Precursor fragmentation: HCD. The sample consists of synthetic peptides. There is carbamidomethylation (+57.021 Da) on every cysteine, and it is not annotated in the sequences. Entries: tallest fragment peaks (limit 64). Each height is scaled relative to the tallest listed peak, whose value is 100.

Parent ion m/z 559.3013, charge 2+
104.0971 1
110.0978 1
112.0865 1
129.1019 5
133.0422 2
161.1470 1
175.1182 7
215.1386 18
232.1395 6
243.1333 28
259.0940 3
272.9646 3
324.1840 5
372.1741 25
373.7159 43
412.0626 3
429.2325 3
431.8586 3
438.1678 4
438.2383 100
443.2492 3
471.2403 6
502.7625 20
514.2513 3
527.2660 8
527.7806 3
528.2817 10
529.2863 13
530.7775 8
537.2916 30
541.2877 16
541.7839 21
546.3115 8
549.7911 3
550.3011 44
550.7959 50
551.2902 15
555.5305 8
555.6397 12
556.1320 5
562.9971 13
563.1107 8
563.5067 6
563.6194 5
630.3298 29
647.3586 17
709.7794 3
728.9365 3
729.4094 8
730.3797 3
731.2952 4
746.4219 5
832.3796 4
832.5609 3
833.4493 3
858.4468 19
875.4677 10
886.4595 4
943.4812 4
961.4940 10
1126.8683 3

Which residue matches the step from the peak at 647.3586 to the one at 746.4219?
Gap 99.0633: valine (V), residue mass 99.0684.

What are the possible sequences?
LEEVTGTRGR
Match probability: 0.99
Also possible: none close

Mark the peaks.
imm. R-NH3 (112.0865); y1 (175.1182); a2 (215.1386); y2 (232.1395); b2 (243.1333); internal-EE (259.0940); y6++ (324.1840); b3 (372.1741); y7++ (373.7159); y8-H2O++ (429.2325); y8++ (438.2383); a4 (443.2492); b4 (471.2403); y9++ (502.7625); y5-NH3 (529.2863); y5 (546.3115); precursor-H2O++ (550.3011); precursor-NH3++ (550.7959); y6-NH3 (630.3298); y6 (647.3586); y7-NH3 (729.4094); y7 (746.4219); y8-NH3 (858.4468); y8 (875.4677); b8 (886.4595); b9 (943.4812)

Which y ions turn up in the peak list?
y1, y2, y5, y6, y7, y8 and y9.

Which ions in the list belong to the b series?
b2, b3, b4, b8 and b9.

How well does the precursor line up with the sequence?
The calculated m/z comes out at 559.3016, for an error of -0.6 ppm.